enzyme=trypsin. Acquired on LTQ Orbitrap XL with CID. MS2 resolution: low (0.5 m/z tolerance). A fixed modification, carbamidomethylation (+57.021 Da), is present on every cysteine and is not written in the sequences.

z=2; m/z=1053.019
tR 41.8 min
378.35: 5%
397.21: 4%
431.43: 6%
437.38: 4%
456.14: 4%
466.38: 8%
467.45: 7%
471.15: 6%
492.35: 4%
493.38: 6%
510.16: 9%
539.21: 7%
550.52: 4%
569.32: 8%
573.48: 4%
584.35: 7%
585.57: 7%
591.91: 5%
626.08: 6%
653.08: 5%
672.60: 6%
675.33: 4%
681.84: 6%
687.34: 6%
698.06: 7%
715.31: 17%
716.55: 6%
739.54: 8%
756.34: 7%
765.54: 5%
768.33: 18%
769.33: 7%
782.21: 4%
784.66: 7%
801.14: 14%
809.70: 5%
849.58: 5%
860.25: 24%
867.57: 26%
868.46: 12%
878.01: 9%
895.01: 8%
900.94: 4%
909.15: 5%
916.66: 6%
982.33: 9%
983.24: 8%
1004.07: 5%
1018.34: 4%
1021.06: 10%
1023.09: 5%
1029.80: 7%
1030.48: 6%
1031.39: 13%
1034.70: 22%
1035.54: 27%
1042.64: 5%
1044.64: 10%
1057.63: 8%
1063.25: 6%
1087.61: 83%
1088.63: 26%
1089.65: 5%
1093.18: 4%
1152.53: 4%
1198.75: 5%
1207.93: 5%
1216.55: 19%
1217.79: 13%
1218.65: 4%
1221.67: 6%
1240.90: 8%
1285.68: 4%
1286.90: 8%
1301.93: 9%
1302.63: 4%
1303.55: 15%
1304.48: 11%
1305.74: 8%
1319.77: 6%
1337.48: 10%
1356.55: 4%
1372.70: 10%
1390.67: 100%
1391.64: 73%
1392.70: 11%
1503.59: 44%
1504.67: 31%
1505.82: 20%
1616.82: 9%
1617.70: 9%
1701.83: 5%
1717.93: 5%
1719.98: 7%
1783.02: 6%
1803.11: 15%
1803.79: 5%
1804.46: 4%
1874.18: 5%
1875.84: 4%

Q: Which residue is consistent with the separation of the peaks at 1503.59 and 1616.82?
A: With a residue mass of 113.08, leucine or isoleucine (L/I) matches the gap of 113.23.

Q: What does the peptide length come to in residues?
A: 20 residues.

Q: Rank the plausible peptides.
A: GGCITLISSEGYVSSKYAGR 99%

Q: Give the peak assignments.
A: 466.38 [y4] | 471.15 [b5-H2O] | 584.35 [b6-H2O] | 687.34 [a7] | 715.31 [b7] | 768.33 [y7] | 769.33 [y7 isotope] | 867.57 [y8] | 868.46 [y8 isotope] | 1018.34 [b10] | 1030.48 [y9] | 1057.63 [b11-H2O] | 1087.61 [y10] | 1088.63 [y10 isotope] | 1216.55 [y11] | 1285.68 [y12-H2O] | 1303.55 [y12] | 1304.48 [y12 isotope] | 1337.48 [b13] | 1372.70 [y13-H2O] | 1390.67 [y13] | 1391.64 [y13 isotope] | 1503.59 [y14] | 1504.67 [y14 isotope] | 1616.82 [y15] | 1617.70 [y15 isotope] | 1717.93 [y16]